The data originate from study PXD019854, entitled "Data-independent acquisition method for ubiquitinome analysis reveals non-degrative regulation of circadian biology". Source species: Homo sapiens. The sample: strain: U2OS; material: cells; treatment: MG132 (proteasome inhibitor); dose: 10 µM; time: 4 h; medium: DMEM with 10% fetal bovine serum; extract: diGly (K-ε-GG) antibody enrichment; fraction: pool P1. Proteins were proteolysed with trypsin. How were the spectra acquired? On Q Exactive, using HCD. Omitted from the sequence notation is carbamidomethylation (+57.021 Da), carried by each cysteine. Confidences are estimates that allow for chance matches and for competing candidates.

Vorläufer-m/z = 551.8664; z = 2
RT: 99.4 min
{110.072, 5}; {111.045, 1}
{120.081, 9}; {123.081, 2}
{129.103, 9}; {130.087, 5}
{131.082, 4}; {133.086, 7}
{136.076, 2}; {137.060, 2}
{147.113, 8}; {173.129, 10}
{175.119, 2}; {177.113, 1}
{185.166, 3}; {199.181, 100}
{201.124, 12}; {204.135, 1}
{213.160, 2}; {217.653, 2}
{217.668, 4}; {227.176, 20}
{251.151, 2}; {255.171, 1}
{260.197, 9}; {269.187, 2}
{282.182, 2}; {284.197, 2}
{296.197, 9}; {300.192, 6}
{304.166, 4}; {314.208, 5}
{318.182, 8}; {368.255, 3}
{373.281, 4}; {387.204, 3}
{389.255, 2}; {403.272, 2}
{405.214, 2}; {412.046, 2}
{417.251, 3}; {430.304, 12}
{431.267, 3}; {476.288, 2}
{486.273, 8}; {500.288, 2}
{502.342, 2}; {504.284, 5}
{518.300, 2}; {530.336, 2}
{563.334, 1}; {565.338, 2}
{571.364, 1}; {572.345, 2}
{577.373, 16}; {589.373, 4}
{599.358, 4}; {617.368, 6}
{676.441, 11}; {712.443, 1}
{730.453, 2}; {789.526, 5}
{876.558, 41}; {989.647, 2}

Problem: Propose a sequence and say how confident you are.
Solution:
1. LISLVFGLLK 0.99

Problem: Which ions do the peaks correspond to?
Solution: 147.113 [y1] | 260.197 [y2] | 373.281 [y3] | 430.304 [y4] | 577.373 [y5] | 676.441 [y6] | 789.526 [y7] | 876.558 [y8] | 989.647 [y9] | 227.176 [b2] | 314.208 [b3] | 730.453 [b7] | 129.103 [y1-18] | 130.087 [y1-17] | 296.197 [b3-18] | 712.443 [b7-18] | 199.181 [a2] | 173.129 [int. IS-28] | 185.166 [int. LV-28] | 201.124 [int. IS] | 213.160 [int. LV] | 282.182 [int. SLV-18] | 284.197 [int. GLL] | 300.192 [int. SLV] | 304.166 [int. VFG] | 318.182 [int. FGL] | 417.251 [int. LVFG] | 431.267 [int. FGLL] | 120.081 [immonium F]

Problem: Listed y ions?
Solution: y1, y2, y3, y4, y5, y6, y7, y8 and y9.